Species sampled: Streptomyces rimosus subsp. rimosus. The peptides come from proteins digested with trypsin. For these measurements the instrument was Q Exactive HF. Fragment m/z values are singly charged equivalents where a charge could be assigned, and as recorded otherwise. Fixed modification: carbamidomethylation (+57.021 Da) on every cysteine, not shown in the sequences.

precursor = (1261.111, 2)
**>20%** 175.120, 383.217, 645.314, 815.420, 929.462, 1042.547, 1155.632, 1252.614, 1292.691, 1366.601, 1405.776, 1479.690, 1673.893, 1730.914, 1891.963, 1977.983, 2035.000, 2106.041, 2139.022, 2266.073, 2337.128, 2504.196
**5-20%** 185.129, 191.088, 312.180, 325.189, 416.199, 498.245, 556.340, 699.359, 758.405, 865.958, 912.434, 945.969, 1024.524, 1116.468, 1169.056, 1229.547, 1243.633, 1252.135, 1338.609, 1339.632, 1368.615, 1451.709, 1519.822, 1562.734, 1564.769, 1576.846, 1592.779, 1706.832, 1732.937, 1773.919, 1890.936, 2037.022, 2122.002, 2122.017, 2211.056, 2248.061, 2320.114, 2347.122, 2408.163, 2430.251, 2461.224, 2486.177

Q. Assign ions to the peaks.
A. y1 +R 175.120, y2 +H 312.180, y3 +A 383.217, y4 +D 498.245, y5 +F 645.314, y6 +L 758.405, y7 +G 815.420, y8 +N 929.462, y9 +I 1042.547, y10 +L 1155.632, y11 +H 1292.691, y12 +L 1405.776, y13 +N 1519.822, y14 +G 1576.846, y15 +P 1673.893, y16 +G 1730.914, y16^2 865.958, y17 +C 1890.936, y17^2 945.969, y18 +S 1977.983, y19 +G 2035.000, y20 +A 2106.041, y21 +C 2266.073, y22 +A 2337.128, y22^2 1169.056, y23 +A 2408.163, b2 +LA 185.129, b4 +AC 416.199, b12 1116.468, b13 +L 1229.547, b14 +H 1366.601, b15 +L 1479.690, b16 +I 1592.779, b17 +N 1706.832, b21 2139.022, b23 +AH 2347.122, y8-17 912.434, y21-18 2248.061, b21-17 2122.002, a14 1338.609, prec-17^2 1252.614

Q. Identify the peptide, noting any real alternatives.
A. LAACAGSCGPGNLHLINGLFDAHR
Probability: 99%

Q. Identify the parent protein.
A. Pyruvate dehydrogenase (Ubiquinone) (poxB, A0ABY3YVT6), residues 68 to 91.

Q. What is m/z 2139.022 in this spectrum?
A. Peak at m/z 2139.022, assigned b21: the first 21 residues (LAACAGSCGPGNLHLINGLFD), charge 1+.